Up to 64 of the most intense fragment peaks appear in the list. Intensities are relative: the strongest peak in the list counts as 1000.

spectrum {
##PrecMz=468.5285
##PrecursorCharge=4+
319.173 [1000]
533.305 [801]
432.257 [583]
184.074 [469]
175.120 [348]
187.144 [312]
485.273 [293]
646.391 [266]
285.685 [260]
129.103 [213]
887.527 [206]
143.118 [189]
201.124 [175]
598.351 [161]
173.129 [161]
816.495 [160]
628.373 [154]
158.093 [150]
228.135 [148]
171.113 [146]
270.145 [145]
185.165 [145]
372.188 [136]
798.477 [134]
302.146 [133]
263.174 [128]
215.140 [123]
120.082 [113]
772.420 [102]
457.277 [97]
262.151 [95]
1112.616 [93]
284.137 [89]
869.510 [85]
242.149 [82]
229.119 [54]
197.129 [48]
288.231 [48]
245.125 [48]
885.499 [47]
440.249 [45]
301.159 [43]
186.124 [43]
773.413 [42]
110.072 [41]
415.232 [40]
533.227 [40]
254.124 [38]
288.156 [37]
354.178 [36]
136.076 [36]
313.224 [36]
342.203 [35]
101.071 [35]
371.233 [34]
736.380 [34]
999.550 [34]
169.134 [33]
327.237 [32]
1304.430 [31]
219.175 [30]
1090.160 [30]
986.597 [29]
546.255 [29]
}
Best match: AGKDLISSLVAGLLTIGSR - very strong
PTMs: none; Elemental formula: C82H147N23O26; Theoretical neutral mass: 1870.0888 Da; Mass error: -2.1 ppm; Share of listed intensity explained: 77%; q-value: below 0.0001; Protein match: Probable ATP-citrate synthase subunit 1 (B14D6.310, Q8X097); Position in protein: 472-490; Measured neutral mass: 1870.085 Da; Stretches of unproven order: A1-D4, G12-L13
Assigned peaks: 101.071: a2, 143.118: VA-CO internal, 158.093: y1-NH3, 171.113: VA internal, 173.129: IS-CO internal, 175.120: y1, 186.124: GK internal, 187.144: LT-CO internal, 197.129: LT-H2O internal, 201.124: IS internal, 215.140: LT internal, 228.135: VAG internal, 229.119: DL internal, 242.149: AGL internal, 245.125: y2-NH3, 262.151: y2, 270.145: ISS-H2O internal, 288.156: ISS internal, 301.159: y3-H2O, 302.146: y3-NH3, 319.173: y3, 342.203: DLI internal, 354.178: b4-H2O, 371.233: y7-H2O++, 372.188: b4, 415.232: y4-NH3, 432.257: y4, 457.277: a5, 485.273: b5, 533.305: y5, 598.351: b6, 628.373: y6-H2O, 646.391: y6, 772.420: b8, 798.477: y8-H2O, 816.495: y8, 869.510: y9-H2O, 885.499: b9, 887.527: y9, 986.597: y10

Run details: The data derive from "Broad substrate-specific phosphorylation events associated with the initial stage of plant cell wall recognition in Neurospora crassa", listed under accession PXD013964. The biological material was derived from Neurospora crassa. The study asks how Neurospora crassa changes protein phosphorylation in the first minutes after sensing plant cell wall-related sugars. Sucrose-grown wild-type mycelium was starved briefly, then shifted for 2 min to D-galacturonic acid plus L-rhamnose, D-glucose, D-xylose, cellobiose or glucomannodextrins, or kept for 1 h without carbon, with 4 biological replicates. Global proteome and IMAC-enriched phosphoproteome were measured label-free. Experimental condition: strain: FGSC 2489; genotype: wild type; medium: Vogel's salts, pre-grown on 2% sucrose; treatment: cellobiose; dose: 0.5%; time: 2 minute. Proteolytic enzyme: trypsin. The instrument in this experiment was Q Exactive.